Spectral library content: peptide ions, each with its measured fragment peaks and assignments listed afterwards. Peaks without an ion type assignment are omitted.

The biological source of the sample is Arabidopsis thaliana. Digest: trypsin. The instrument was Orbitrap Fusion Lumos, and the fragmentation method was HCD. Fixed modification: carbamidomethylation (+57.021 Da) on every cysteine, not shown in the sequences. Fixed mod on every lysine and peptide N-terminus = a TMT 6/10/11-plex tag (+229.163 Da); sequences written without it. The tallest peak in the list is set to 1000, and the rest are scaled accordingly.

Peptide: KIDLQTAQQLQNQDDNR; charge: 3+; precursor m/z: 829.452
175.119 [255] [y1]
230.171 [492] [tag ion]
289.162 [518] [y2]
408.274 [1000] [b3^2]
528.846 [566] [b5^2]
570.364 [246] [b6-H2O^2]
579.371 [399] [b6^2]
614.889 [313] [b7^2]
678.919 [442] [b8^2]
742.949 [385] [b9^2]
761.320 [304] [y6]
815.542 [233] [b3]
823.445 [176] [precursor-H2O^3]
823.777 [519] [precursor-NH3^3]
872.354 [153] [y7-NH3]
889.378 [313] [y7]
1002.463 [373] [y8]
1056.683 [181] [b5]
1130.521 [182] [y9]
1258.579 [148] [y10]
1329.618 [169] [y11]
Chance of being right: 0.99

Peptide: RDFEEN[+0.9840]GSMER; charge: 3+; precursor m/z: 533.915
120.081 [240] [imm(F)]
175.119 [738] [y1]
230.171 [756] [tag ion]
251.154 [562] [b2^2]
389.210 [129] [b4^2]
453.732 [192] [b5^2]
484.275 [466] [b2-NH3]
511.247 [577] [b6^2]
528.247 [166] [precursor-NH3^3]
539.756 [154] [b7^2]
574.270 [272] [b8-H2O^2]
579.259 [1000] [y5]
583.274 [434] [b8^2]
631.344 [379] [b3-NH3]
694.287 [383] [y6]
713.311 [229] [b10^2]
760.389 [307] [b4-NH3]
823.331 [288] [y7]
1099.441 [132] [y9]
Chance of being right: 0.99